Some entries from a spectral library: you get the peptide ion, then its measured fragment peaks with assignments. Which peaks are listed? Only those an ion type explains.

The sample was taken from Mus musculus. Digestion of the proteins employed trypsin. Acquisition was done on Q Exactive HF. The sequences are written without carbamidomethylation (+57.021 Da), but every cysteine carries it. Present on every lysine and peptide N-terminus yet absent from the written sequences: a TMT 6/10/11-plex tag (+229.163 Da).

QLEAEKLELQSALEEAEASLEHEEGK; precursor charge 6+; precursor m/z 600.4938
101.072[17] Q immonium
102.056[54] E immonium
110.072[46] H immonium
173.093[9] internal EA-CO
183.077[7] internal EA-H2O
201.087[18] internal EA
214.155[29] internal LQ-CO
215.139[28] internal LE-CO
230.171[86] cleaved tag
241.082[9] internal EE-H2O
242.150[19] internal LQ
243.134[31] internal LE
249.099[10] internal EH-H2O
259.093[9] internal EE
267.109[14] internal EH
330.234[8] a1
358.229[39] b1
359.157[8] internal AEAS
376.276[33] y1
414.725[26] y5++
433.298[38] y2
471.314[38] b2
487.309[11] internal EK
558.346[12] internal AEK
562.341[43] y3
570.347[9] b6-H2O++
572.357[7] a3
579.305[13] y8++
579.351[97] b6++
614.824[16] y9++
635.893[40] b7++
671.391[18] b4
691.383[47] y4
700.415[100] b8++
714.863[7] y11++
756.957[23] b9++
820.987[13] b10++
828.443[27] y5
855.495[12] b11-H2O++
864.500[7] b11++
900.020[9] b12++
957.483[12] y6
Certainty: confident, 99%

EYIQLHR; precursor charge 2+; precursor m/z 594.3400
101.072[7] Q immonium
102.056[6] E immonium
110.072[57] H immonium
112.088[7] R-NH3 immonium
136.076[7] Y immonium
157.109[2] y1-H2O
158.093[11] y1-NH3
175.119[45] y1
230.171[100] cleaved tag
295.151[6] y2-NH3
312.180[2] y2
331.218[11] a1
359.213[18] b1
408.235[3] y3-NH3
522.276[18] b2
553.321[3] y4
607.366[4] a3
635.363[14] b3
735.425[4] a4
763.421[23] b4
829.469[8] y6
876.501[5] b5
Certainty: confident, 99%